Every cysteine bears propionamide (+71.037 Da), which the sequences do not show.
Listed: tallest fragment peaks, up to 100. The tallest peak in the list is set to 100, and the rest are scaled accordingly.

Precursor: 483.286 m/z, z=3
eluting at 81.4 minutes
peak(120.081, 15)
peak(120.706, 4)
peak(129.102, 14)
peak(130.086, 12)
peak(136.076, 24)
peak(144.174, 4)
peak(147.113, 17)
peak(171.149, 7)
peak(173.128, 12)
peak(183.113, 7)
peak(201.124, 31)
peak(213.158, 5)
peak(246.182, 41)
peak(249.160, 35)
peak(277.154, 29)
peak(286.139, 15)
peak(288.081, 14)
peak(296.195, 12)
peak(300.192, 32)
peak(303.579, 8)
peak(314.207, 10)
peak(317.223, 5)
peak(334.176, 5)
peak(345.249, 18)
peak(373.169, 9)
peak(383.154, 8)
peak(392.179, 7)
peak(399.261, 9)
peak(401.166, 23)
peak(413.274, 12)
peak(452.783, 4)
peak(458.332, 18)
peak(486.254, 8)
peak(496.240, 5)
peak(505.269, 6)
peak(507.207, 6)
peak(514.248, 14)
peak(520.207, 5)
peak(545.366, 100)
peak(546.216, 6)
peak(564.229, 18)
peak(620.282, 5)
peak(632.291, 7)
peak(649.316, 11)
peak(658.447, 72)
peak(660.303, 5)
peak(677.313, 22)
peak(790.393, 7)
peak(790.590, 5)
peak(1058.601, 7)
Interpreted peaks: 545.366 y5 | 658.447 y6 | 246.182 y2 | 249.160 a2 | 300.192 internal-SLV | 201.124 internal-IS | 277.154 b2 | 136.076 imm Y | 401.166 internal-IDDG | 677.313 b6 | 458.332 y4 | 345.249 y3 | 147.113 y1 | 286.139 internal-DGL | 129.102 y1-18 | 288.081 internal-DDG | 413.274 internal-ISLV | 173.128 y3(2+) | 130.086 y1-17 | 296.195 internal-LIS-18 | 649.316 a6 | 314.207 internal-LIS | 399.261 internal-SLVV | 183.113 internal-IS-18 | 790.393 b7 | 392.179 internal-YID | 1058.601 y10 | 507.207 internal-YIDD | 505.269 b4 | 620.282 b5 | 213.158 internal-LV
Peptide matches: {"IYIDDGLISLVVK": "confident, 99%"}
PTMs: none
Formula: C68H114N14O20
Monoisotopic mass: 1446.8334 Da
Share of listed intensity explained: 82%
Bond coverage: 11 of 12
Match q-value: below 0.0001
Source protein: Pyruvate kinase (PKLR, A0AAA9SCU3)
Residues: 217-229
Measured neutral mass: 1446.836 Da
Residues the ladder does not order: I1-Y2

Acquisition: Species: Bos taurus. Digestion of the proteins employed trypsin. Source instrument: Q Exactive HF.